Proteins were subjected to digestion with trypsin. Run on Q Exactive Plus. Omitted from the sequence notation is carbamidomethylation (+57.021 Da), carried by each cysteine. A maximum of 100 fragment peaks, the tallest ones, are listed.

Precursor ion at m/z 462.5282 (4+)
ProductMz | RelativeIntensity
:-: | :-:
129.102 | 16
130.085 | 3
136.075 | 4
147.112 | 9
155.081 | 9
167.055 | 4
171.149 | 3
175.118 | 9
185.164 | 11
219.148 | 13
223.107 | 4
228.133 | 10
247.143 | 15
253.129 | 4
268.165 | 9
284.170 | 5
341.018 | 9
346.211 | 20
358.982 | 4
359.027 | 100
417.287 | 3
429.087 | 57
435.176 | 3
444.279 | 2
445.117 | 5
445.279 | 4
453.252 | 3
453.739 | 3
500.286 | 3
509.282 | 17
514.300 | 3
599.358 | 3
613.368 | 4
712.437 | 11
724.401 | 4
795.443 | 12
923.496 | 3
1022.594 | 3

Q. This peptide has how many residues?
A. The peptide is 17 residues long.

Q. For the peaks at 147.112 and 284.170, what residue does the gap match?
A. The residue matching the gap of 137.058 is histidine (H), residue mass 137.059.

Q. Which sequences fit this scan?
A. FVVVPGIIVQASKPQHK, probability 99%

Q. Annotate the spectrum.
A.
129.102  y1-H2O
130.085  y1-NH3
147.112  y1
219.148  a2
247.143  b2
268.165  internal PGI
284.170  y2
346.211  b3
417.287  a4
445.279  b4
453.252  y8-H2O^2+
453.739  y8-NH3^2+
509.282  y4
599.358  b6
712.437  b7
724.401  y6
795.443  y7
923.496  y8

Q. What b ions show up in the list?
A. b2, b3, b4, b6 and b7.

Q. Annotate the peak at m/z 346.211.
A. m/z 346.211 is assigned as b3, that is, the first 3 residues (FVV), charge 1+.

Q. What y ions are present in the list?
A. y1, y2, y4, y6, y7 and y8.